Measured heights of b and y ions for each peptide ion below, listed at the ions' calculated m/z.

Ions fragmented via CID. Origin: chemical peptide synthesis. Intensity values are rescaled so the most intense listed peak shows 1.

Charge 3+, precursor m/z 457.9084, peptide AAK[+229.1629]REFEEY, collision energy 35
peak 182.081 0.20 <y1>
peak 311.124 0.02 <y2>
peak 328.724 0.02 <b4²⁺>
peak 393.245 0.03 <b5²⁺>
peak 436.693 0.08 <y6²⁺>
peak 440.166 0.04 <y3>
peak 466.779 0.08 <b6²⁺>
peak 531.301 0.21 <b7²⁺>
peak 587.235 0.03 <y4>
peak 595.822 1.00 <b8²⁺>
peak 615.322 0.01 <y7²⁺>

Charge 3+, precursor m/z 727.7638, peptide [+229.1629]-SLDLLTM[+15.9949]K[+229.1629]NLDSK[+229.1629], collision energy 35
peak 463.308 0.83 <y2>
peak 545.313 0.50 <b3>
peak 818.989 0.67 <y10²⁺>
peak 859.992 1.00 <b11²⁺>

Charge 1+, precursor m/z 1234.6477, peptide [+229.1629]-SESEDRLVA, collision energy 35
peak 446.245 0.07 <b2>
peak 458.309 0.88 <y4>
peak 533.277 0.06 <b3>
peak 573.336 0.37 <y5>
peak 662.319 0.10 <b4>
peak 702.378 0.04 <y6>
peak 777.346 0.58 <b5>
peak 789.410 0.92 <y7>
peak 918.453 0.07 <y8>
peak 933.448 0.51 <b6>
peak 1046.532 0.23 <b7>
peak 1145.600 1.00 <b8>

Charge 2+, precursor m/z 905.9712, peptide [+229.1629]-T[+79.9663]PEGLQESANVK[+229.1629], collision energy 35
peak 376.276 0.16 <y1>
peak 411.184 0.34 <b1>
peak 475.344 0.04 <y2>
peak 559.324 0.02 <y8²⁺>
peak 589.387 0.06 <y3>
peak 637.280 0.16 <b3>
peak 660.424 0.08 <y4>
peak 694.301 0.04 <b4>
peak 700.883 0.06 <y11²⁺>
peak 747.456 0.17 <y5>
peak 807.385 0.12 <b5>
peak 876.499 0.23 <y6>
peak 935.444 0.06 <b6>
peak 1004.557 0.10 <y7>
peak 1064.486 0.09 <b7>
peak 1117.641 0.06 <y8>
peak 1151.518 0.01 <b8>
peak 1174.663 0.21 <y9>
peak 1222.555 0.01 <b9>
peak 1303.706 0.01 <y10>
peak 1336.598 0.04 <b10>
peak 1400.758 1.00 <y11>
peak 1435.667 0.06 <b11>

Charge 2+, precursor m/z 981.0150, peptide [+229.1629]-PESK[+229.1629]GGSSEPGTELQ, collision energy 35
peak 456.266 0.05 <b2>
peak 543.298 0.01 <b3>
peak 551.319 0.01 <b7²⁺>
peak 594.835 0.02 <b8²⁺>
peak 644.325 0.27 <y6>
peak 659.356 0.29 <b9²⁺>
peak 707.883 0.04 <b10²⁺>
peak 736.393 0.04 <b11²⁺>
peak 773.368 0.07 <y7>
peak 786.917 0.15 <b12²⁺>
peak 817.907 0.01 <y14²⁺>
peak 851.438 1.00 <b13²⁺>
peak 860.400 0.03 <y8>
peak 900.555 0.07 <b4>
peak 907.980 0.90 <b14²⁺>
peak 957.577 0.04 <b5>
peak 1014.598 0.02 <b6>
peak 1101.630 0.04 <b7>
peak 1188.662 0.06 <b8>
peak 1317.705 0.49 <b9>
peak 1505.765 0.04 <y13>

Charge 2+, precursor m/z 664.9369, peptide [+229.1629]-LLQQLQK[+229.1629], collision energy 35
peak 343.254 0.79 <b1>
peak 376.276 0.68 <y1>
peak 456.338 0.64 <b2>
peak 504.334 0.54 <y2>
peak 584.397 0.61 <b3>
peak 617.418 0.64 <y3>
peak 712.456 0.54 <b4>
peak 745.477 0.54 <y4>
peak 825.540 0.46 <b5>
peak 873.536 0.79 <y5>
peak 953.598 0.46 <b6>
peak 986.620 1.00 <y6>

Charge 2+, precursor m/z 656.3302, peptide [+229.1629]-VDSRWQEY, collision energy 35
peak 329.239 0.09 <b1>
peak 344.203 0.07 <b4²⁺>
peak 437.243 0.04 <b5²⁺>
peak 444.266 0.95 <b2>
peak 501.272 0.15 <b6²⁺>
peak 531.298 0.03 <b3>
peak 565.793 0.49 <b7²⁺>
peak 625.262 0.09 <y4>
peak 687.399 0.10 <b4>
peak 781.363 0.02 <y5>
peak 868.395 1.00 <y6>
peak 873.478 0.02 <b5>
peak 983.422 0.12 <y7>
peak 1001.537 0.01 <b6>

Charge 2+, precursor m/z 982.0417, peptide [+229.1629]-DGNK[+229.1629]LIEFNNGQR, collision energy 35
peak 345.197 0.05 <b1>
peak 474.242 0.01 <y4>
peak 588.285 0.01 <y5>
peak 614.869 0.01 <b7²⁺>
peak 724.415 0.01 <y10²⁺>
peak 735.353 0.16 <y6>
peak 745.424 0.02 <b9²⁺>
peak 802.446 0.07 <b10²⁺>
peak 809.947 1.00 <y12²⁺>
peak 830.957 0.02 <b11²⁺>
peak 864.396 0.08 <y7>
peak 873.519 0.06 <b4>
peak 894.986 0.06 <b12²⁺>
peak 986.604 0.02 <b5>
peak 1090.564 0.04 <y9>
peak 1099.688 0.07 <b6>
peak 1228.730 0.10 <b7>
peak 1447.822 0.01 <y10>
peak 1489.842 0.02 <b9>
peak 1618.886 0.03 <y12>
peak 1788.964 0.04 <b12>